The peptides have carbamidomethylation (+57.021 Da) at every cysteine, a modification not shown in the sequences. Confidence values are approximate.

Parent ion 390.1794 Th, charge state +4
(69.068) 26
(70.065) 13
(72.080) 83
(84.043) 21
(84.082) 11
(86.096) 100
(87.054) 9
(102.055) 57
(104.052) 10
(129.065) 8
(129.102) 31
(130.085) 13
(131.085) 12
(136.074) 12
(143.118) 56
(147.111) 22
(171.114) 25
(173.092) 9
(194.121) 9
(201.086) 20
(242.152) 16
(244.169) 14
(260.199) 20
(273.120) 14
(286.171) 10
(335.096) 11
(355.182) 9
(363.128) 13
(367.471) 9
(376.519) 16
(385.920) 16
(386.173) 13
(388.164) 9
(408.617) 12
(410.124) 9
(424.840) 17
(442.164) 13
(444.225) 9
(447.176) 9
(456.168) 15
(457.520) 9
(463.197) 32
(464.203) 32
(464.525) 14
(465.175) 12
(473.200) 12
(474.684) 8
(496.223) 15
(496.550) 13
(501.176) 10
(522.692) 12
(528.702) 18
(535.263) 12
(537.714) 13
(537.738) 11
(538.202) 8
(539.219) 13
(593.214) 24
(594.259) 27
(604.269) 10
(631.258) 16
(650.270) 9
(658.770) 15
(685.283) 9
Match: AVAEIEEMCNILK + a calcium ion in place of two protons (+37.947 Da) (site open) (0.90)
Source protein: Glycine amidinotransferase, mitochondrial (GATM, P50440)
Position in protein: 123-135
Peak identities: {"72.080": "Imm-V", "84.082": "Imm-K-NH3", "86.096": "Imm-L/I", "102.055": "Imm-E", "104.052": "Imm-M", "129.102": "y1-H2O", "130.085": "y1-NH3", "143.118": "a2", "147.111": "y1", "171.114": "b2", "173.092": "internal-AE-CO", "201.086": "internal-AE", "242.152": "b3", "244.169": "y4++", "260.199": "y2", "385.920": "precursor-NH3++++", "386.173": "precursor-NH3++++ 13C", "388.164": "internal-CNI", "410.124": "internal-IEE[Cation:Ca]", "473.200": "y7++", "528.702": "y8-H2O++", "537.714": "y8++", "594.259": "y9++", "650.270": "y10-NH3++", "658.770": "y10++", "685.283": "y11-H2O++"}

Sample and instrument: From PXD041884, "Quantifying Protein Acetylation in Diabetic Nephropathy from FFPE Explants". The sample material stems from Homo sapiens. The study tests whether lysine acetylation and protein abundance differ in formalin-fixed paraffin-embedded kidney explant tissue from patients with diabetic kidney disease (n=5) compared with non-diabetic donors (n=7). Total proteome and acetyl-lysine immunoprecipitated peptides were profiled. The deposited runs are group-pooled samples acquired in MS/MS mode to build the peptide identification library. Conditions of this sample: material: kidney explant tissue (formalin-fixed paraffin-embedded); clinical group: non-diabetic control. Protein cleavage by trypsin. For these measurements the instrument was 6550 iFunnel Q-TOF LC/MS and fragmentation was done by CID.